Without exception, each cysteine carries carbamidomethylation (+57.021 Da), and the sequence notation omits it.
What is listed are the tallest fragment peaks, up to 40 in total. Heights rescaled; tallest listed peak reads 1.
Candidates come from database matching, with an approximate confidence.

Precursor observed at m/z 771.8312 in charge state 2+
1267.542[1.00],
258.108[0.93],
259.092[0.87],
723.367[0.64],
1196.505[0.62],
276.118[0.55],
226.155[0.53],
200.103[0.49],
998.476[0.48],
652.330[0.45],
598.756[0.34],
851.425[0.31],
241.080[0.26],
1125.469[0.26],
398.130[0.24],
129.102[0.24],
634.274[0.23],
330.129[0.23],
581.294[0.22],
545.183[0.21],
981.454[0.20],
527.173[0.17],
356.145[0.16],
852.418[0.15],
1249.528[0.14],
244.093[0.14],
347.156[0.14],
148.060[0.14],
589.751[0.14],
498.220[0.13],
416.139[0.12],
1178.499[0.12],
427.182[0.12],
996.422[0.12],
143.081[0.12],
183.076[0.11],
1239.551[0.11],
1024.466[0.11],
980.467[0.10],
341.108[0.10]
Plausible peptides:
  GDGGEEPKPEEAAQE [0.99]
PTMs: none
Cleavage: one end was not made by the enzyme
Labelled peaks: 148.060 (y1 +E), 276.118 (y2 +Q), 347.156 (y3 +A), 998.476 (y9), 416.139 (b5), 545.183 (b6 +E), 996.422 (b10), 1125.469 (b11 +E), 1196.505 (b12 +A), 598.756 (b12^2), 1267.542 (b13 +A), 634.274 (b13^2), 258.108 (y2-H2O), 259.092 (y2-NH3), 330.129 (y3-NH3), 980.467 (y9-H2O), 981.454 (y9-NH3), 398.130 (b5-H2O), 527.173 (b6-H2O), 1178.499 (b12-H2O), 589.751 (b12-H2O^2), 1249.528 (b13-H2O), 1239.551 (a13), 143.081 (internal AA), 200.103 (internal AQ), 226.155 (internal PK), 244.093 (internal GGE), 356.145 (internal EEP), 427.182 (internal PEEA), 498.220 (internal PEEAA), 581.294 (internal PKPEE), 652.330 (internal PKPEEA)

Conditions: Digestion was done with trypsin. Peptides were fragmented with HCD.